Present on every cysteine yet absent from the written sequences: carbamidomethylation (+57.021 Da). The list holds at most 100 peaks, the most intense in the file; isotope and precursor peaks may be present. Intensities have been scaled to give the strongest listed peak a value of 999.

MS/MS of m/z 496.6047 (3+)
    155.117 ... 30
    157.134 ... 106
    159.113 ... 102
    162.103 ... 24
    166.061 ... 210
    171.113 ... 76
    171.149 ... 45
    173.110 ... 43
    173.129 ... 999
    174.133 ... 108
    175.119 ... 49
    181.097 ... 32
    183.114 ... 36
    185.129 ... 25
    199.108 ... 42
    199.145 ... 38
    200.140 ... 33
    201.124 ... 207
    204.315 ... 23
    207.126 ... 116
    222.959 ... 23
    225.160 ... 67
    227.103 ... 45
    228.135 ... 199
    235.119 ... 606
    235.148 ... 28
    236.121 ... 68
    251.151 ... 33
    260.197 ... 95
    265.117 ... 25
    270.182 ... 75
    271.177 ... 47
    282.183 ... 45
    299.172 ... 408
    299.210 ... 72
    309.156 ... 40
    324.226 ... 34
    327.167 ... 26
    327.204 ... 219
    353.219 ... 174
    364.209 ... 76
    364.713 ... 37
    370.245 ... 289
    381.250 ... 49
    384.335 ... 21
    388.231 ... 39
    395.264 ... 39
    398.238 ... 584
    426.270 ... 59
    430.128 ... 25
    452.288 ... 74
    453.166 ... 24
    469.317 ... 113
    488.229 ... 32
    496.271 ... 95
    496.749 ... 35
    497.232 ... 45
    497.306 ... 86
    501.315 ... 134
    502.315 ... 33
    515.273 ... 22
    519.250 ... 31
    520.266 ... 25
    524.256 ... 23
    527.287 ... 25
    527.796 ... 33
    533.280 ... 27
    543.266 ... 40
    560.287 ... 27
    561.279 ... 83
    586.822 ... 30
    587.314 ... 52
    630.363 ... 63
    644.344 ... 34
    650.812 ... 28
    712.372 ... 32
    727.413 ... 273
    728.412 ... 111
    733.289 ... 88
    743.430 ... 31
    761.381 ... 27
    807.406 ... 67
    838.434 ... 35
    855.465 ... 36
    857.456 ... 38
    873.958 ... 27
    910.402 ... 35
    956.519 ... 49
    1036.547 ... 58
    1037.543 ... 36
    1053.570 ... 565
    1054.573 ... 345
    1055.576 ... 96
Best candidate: TVPHPTQPEINVR (confidence 99%)
Modifications: none | Calculated mass: 1486.7892 Da | Mass error: +2.0 ppm | Matched intensity: 43% | Cleavages seen: 9 of 12 | Precursor neutral mass: 1486.792 Da | Peptide ends: one end was not made by the enzyme
Matched peaks: a2 at 173.129; a2 isotope at 174.133; y1 at 175.119; b2-H2O at 183.114; b2 at 201.124; a3 at 270.182; PTQ-H2O internal at 309.156; PTQ internal at 327.167; INV internal at 327.204; y6++ at 364.209; y6++ isotope at 364.713; y3 at 388.231; y4 at 501.315; y4 isotope at 502.315; y9++ at 527.287; PHPTQ internal at 561.279; y5 at 630.363; y11++ at 644.344; y6 at 727.413; y6 isotope at 728.412; y7-NH3 at 838.434; y7 at 855.465; y8 at 956.519; y9-NH3 at 1036.547; y9-NH3 isotope at 1037.543; y9 at 1053.570; y9 isotope at 1054.573; y9 2nd isotope at 1055.576

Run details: The study characterises S-adenosylmethionine synthetase (PfSAMS) of Plasmodium falciparum with a conditional knockdown and proximity-dependent biotin identification (BioID). Parasite lines expressing PfSAMS fused to GFP-BirA were biotin-labelled, and biotinylated proteins from schizonts or gametocytes were enriched on streptavidin and compared with controls to define the PfSAMS interaction network. Sample details: organism: Plasmodium falciparum; strain: NF54; extract: streptavidin pull-down of biotinylated proteins; method: nanoLC-MS/MS Orbitrap Exploris 480 DDA positive mode. Enzyme: trypsin. Fragmentation by HCD.